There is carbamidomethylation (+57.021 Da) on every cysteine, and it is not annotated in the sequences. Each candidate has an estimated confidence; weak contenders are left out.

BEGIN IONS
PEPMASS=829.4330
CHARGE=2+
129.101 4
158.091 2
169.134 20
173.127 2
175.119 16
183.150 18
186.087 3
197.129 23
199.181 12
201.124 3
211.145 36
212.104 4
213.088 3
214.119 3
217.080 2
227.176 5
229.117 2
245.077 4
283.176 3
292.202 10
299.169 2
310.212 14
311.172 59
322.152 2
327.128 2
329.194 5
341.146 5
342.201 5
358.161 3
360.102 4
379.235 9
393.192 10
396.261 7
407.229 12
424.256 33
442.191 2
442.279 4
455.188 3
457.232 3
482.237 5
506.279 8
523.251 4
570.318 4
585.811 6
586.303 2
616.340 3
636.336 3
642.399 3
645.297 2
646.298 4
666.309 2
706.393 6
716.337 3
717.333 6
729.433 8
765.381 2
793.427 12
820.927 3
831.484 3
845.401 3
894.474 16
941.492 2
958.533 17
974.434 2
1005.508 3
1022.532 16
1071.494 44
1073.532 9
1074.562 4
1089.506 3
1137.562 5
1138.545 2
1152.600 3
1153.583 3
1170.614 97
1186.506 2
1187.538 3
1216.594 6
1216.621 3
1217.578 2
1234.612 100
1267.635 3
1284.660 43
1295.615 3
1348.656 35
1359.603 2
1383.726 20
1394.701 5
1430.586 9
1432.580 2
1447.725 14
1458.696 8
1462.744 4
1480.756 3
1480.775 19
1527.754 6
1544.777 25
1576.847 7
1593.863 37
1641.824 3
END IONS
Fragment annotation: 175.119 [y1] | 322.152 [y2] | 393.192 [y3] | 506.279 [y4] | 706.393 [y6] | 793.427 [y7] | 894.474 [y8] | 1022.532 [y9] | 1137.562 [y10] | 1234.612 [y11] | 1348.656 [y12] | 1447.725 [y13] | 1544.777 [y14] | 211.145 [b2] | 310.212 [b3] | 424.256 [b4] | 636.336 [b6] | 1152.600 [b11] | 158.091 [y1-NH3] | 329.194 [y3-CH4SO] | 442.279 [y4-CH4SO] | 642.399 [y6-CH4SO] | 958.533 [y9-CH4SO] | 1005.508 [y9-NH3] | 1170.614 [y11-CH4SO] | 1216.594 [y11-H2O] | 1217.578 [y11-NH3] | 1284.660 [y12-CH4SO] | 1383.726 [y13-CH4SO] | 1480.775 [y14-CH4SO] | 1527.754 [y14-NH3] | 292.202 [b3-H2O] | 407.229 [b4-NH3] | 183.150 [a2] | 396.261 [a4] | 820.927 [p-NH3++] | 169.134 [int(PV-CO)] | 173.127 [int(SI-CO)] | 197.129 [int(PV)] | 199.181 [int(II-CO)] | 201.124 [int(SI)] | 212.104 [int(NP)] | 213.088 [int(PD)] | 214.119 [int(VN)] | 227.176 [int(II)] | 311.172 [int(PVN)] | 327.128 [int(NPD)] | 341.146 [int(PDQ)] | 442.191 [int(PDQT)] | 455.188 [int(NPDQ)] | 523.251 [int(PVNPD)]
What it could be:
  IPVNPDQTSSIIAM(+15.99)R, probability 99%
Elemental formula: C70H120N20O24S; Precursor error: +0.6 ppm; Explained intensity: 75%; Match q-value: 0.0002; Organism: Streptomyces rimosus; Precursor neutral mass: 1656.851 Da

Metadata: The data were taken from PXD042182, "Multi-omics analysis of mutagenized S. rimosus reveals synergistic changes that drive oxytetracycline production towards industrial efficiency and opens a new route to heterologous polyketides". Source organism: Streptomyces rimosus subsp. rimosus. Conditions of this sample: material: cells. For digestion, trypsin was used. Recorded on Q Exactive HF. Charge deconvolution was applied to those fragments whose charge was readable.